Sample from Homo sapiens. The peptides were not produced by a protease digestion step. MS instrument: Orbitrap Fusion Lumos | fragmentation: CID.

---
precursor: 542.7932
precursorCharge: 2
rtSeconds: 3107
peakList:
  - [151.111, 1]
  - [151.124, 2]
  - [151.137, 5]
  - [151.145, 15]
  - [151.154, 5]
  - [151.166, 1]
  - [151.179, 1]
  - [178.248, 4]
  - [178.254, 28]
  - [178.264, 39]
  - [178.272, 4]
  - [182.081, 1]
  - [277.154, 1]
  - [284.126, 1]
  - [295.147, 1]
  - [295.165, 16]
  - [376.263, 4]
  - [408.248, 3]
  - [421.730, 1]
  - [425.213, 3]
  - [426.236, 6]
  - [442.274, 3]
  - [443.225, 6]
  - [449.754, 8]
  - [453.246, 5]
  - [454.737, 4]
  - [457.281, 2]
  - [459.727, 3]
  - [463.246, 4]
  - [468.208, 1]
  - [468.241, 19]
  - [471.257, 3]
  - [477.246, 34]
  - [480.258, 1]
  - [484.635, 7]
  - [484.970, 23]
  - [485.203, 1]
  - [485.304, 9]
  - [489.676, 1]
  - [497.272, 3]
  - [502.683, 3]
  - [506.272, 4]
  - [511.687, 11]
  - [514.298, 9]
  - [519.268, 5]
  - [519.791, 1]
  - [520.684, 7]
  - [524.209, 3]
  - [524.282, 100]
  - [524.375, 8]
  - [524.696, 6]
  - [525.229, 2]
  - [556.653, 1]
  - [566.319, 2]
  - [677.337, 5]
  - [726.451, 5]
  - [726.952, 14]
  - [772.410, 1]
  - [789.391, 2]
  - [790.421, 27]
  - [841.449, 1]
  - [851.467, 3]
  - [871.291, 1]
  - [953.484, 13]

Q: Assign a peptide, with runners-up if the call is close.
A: SRFQGTLYL (99%)

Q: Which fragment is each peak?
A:
- 277.154: y2-H2O
- 295.165: y2
- 408.248: y3
- 468.241: b8-H2O++
- 477.246: b8++
- 519.268: b4
- 566.319: y5
- 677.337: b6
- 772.410: b7-H2O
- 790.421: b7
- 841.449: y7
- 953.484: b8

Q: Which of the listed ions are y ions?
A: y2, y3, y5 and y7.

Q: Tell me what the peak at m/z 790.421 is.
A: At m/z 790.421: b7, corresponding to the first 7 residues (SRFQGTL), charge 1+.